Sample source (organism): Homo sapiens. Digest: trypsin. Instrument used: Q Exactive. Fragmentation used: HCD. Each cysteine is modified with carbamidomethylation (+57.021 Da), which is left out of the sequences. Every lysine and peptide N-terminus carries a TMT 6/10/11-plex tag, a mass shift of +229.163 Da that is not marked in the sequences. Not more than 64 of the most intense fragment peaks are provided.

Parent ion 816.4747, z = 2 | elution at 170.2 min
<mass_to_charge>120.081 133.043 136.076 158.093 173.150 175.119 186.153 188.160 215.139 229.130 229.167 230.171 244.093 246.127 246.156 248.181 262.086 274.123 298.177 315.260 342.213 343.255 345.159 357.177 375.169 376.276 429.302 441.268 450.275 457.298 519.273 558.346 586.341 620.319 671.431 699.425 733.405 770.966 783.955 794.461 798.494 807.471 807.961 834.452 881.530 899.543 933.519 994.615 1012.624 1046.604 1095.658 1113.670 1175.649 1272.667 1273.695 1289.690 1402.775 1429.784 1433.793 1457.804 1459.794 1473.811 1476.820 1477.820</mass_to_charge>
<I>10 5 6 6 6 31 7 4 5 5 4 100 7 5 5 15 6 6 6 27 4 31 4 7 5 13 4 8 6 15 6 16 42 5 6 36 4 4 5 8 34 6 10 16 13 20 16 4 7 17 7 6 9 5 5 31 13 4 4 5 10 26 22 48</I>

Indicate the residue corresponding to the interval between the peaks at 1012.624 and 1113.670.
The separation is 101.046, consistent with threonine (T) at residue mass 101.048.

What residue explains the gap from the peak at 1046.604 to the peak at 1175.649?
Observed 129.045, residue mass 129.043, matched to glutamate (E).

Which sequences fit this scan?
LNELVTLTCLAR - 99%

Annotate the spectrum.
175.119 = y(1), 246.156 = y(2), 519.273 = y(4), 620.319 = y(5), 733.405 = y(6), 834.452 = y(7), 933.519 = y(8), 1046.604 = y(9), 1175.649 = y(10), 1289.690 = y(11), 343.255 = b(1), 457.298 = b(2), 586.341 = b(3), 699.425 = b(4), 798.494 = b(5), 899.543 = b(6), 1012.624 = b(7), 1113.670 = b(8), 1273.695 = b(9), 158.093 = y(1)-17, 229.130 = y(2)-17, 342.213 = y(3)-17, 1272.667 = y(11)-17, 881.530 = b(6)-18, 994.615 = b(7)-18, 1095.658 = b(8)-18, 315.260 = a(1), 429.302 = a(2), 558.346 = a(3), 671.431 = a(4), 807.471 = prec-18^2, 807.961 = prec-17^2, 215.139 = internal-TL, 244.093 = internal-NE, 246.127 = internal-CL-28, 262.086 = internal-TC, 274.123 = internal-CL, 345.159 = internal-CLA, 357.177 = internal-NEL, 375.169 = internal-LTC, 133.043 = immonium C(cam), 230.171 = tag ion